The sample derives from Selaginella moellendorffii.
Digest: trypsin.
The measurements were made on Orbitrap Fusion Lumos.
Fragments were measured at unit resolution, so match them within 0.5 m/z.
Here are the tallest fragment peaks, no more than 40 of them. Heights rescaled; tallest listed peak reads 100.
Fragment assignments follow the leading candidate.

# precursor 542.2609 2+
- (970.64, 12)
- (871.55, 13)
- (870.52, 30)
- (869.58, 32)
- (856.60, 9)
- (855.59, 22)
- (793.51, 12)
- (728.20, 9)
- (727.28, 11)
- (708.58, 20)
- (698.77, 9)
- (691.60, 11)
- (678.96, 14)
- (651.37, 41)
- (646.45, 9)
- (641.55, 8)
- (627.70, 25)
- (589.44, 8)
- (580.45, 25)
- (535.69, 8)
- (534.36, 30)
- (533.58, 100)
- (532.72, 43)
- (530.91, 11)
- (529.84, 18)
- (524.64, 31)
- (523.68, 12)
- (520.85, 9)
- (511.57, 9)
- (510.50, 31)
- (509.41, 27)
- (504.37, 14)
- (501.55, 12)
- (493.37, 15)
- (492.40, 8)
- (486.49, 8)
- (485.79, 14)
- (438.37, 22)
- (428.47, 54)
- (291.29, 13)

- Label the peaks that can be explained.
  291.29 y3; 438.37 y4; 509.41 y5; 580.45 y6; 708.58 y7; 855.59 y8; 428.47 y8 2+; 970.64 y9; 504.37 b4; 646.45 b6; 793.51 b7; 492.40 y5-NH3; 533.58 precursor-H2O 2+; 856.60 y8 13C

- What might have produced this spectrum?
  - LDM[+15.9949]QAAFSGK (very high, 99%)

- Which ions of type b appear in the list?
  b4, b6 and b7.

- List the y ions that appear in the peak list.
  y3, y4, y5, y6, y7, y8 and y9.

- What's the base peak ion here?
  The ion observed at m/z 533.58 is precursor-H2O 2+. It represents the whole peptide after loss of water.

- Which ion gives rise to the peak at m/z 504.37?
  Identity of m/z 504.37: b4 - the first 4 residues (LDMQ), charge 1+.